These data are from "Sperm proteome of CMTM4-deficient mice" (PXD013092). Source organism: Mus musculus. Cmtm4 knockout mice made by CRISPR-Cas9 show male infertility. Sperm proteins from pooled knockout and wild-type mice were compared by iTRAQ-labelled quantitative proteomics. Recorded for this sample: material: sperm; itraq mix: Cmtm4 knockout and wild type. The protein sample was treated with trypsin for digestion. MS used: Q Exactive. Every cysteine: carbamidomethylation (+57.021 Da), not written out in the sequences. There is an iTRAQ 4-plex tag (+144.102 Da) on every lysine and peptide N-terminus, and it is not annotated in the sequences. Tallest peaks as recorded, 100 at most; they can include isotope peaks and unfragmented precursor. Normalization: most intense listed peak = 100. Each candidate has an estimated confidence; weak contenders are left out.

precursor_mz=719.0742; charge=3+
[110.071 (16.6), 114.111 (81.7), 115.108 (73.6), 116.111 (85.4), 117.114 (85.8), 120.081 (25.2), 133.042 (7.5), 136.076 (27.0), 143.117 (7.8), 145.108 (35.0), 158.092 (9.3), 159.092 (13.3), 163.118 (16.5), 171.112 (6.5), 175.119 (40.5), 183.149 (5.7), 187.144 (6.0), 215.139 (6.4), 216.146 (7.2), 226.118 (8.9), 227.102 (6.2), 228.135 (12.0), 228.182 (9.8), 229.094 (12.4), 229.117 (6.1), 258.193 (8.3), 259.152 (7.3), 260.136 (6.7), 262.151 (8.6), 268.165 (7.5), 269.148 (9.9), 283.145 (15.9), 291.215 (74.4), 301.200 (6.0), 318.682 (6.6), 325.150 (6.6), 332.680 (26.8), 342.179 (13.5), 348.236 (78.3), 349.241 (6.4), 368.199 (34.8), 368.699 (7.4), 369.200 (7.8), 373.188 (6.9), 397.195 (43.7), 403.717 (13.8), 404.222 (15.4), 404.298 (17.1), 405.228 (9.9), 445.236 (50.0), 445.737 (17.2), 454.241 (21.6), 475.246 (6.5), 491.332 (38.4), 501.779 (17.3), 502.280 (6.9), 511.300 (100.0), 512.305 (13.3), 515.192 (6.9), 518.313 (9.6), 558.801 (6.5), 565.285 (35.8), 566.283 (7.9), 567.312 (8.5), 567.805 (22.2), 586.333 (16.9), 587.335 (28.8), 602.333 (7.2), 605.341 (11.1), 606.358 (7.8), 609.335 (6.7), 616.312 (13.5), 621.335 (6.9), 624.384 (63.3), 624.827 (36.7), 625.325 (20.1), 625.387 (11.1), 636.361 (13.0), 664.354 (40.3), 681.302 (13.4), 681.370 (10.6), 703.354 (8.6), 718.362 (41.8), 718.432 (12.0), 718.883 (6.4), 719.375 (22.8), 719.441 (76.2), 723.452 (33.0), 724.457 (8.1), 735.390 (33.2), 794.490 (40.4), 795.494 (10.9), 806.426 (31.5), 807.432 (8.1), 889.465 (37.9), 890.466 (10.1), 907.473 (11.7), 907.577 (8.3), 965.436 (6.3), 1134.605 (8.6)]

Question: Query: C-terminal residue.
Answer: The residue is lysine (K).

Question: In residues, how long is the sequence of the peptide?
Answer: 18 residues in total.

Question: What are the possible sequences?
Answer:
- DHPAVAATLNNLAVLYGK | 99%

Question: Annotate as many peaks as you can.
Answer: 110.071 immonium H, 114.111 tag reporter, 115.108 tag reporter, 116.111 tag reporter, 117.114 tag reporter, 136.076 immonium Y, 143.117 AV-CO internal, 145.108 tag ion, 171.112 AV internal, 187.144 TL-CO internal, 215.139 TL internal, 228.135 LN internal, 229.094 NN internal, 260.136 b1, 268.165 PAV internal, 283.145 b4^2, 291.215 y1, 332.680 b5^2, 342.179 LNN internal, 348.236 y2, 349.241 y2 M+1, 368.199 b6^2, 368.699 b6^2 M+1, 397.195 b2, 403.717 b7^2, 445.236 b8-H2O^2, 445.737 b8-H2O^2 M+1, 454.241 b8^2, 501.779 b9-H2O^2, 502.280 b9-H2O^2 M+1, 511.300 y3, 512.305 y3 M+1, 558.801 b10-H2O^2, 565.285 b4, 566.283 b4 M+1, 567.805 b10^2, 616.312 b11-NH3^2, 624.384 y4, 624.827 b11^2, 625.325 b11^2 M+1, 625.387 y4 M+1, 636.361 a5, 664.354 b5, 681.370 b12^2, 723.452 y5, 724.457 y5 M+1, 735.390 b6, 794.490 y6, 795.494 y6 M+1, 806.426 b7, 807.432 b7 M+1, 889.465 b8-H2O, 890.466 b8-H2O M+1, 907.473 b8, 907.577 y7, 1134.605 b10

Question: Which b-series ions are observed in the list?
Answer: b1, b2, b4, b5, b6, b7, b8, b10, b11 and b12.

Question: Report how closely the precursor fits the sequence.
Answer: The calculated value is m/z 719.0753, and the resulting error is -1.5 ppm.

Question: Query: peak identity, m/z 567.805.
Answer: It is b10^2 at m/z 567.805: the first 10 residues (DHPAVAATLN), charge 2+.

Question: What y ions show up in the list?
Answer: y1, y2, y3, y4, y5, y6 and y7.